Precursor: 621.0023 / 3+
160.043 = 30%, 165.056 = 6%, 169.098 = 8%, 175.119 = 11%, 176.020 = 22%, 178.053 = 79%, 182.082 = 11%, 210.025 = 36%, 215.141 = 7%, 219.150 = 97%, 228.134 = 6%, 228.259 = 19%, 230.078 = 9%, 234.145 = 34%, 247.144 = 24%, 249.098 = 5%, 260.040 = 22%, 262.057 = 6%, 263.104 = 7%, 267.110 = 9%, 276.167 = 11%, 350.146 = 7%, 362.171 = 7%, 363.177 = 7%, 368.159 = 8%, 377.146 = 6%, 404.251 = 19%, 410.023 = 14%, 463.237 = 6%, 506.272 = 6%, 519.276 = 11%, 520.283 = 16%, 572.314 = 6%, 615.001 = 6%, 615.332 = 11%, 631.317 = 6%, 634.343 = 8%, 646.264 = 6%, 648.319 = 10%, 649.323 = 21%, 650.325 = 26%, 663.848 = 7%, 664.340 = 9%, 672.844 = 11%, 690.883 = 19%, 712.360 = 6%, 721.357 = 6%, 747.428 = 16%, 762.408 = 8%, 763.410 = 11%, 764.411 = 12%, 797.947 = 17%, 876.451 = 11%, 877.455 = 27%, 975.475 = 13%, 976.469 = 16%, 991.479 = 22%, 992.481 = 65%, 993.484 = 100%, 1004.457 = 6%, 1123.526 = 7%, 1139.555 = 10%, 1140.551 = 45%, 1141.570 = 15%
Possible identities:
* [+42.0106]-SHTILLVQPGDRPETR (prob. 90%)
PTMs: acetylation on the N-terminus | Calculated mass: 1859.9854 Da | Matched intensity: 11% | Cleavages seen: 6 of 15 | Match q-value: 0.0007 | Measured neutral mass: 1859.985 Da | Residues the ladder does not order: S1-H2, L6-E14
Explained peaks: 175.119 is y1+, 249.098 is b2-H2O+, 267.110 is b2+, 276.167 is y2+, 350.146 is b3-H2O+, 368.159 is b3+, 615.001 is precursor-H2O+++, 615.332 is precursor-NH3+++, 634.343 is y11++, 690.883 is y12++, 747.428 is y13++, 797.947 is y14++

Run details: The sample was prepared from Temnothorax nylanderi. Proteolysis was carried out with trypsin. Mass spectrometer Q Exactive HF, fragmentation HCD.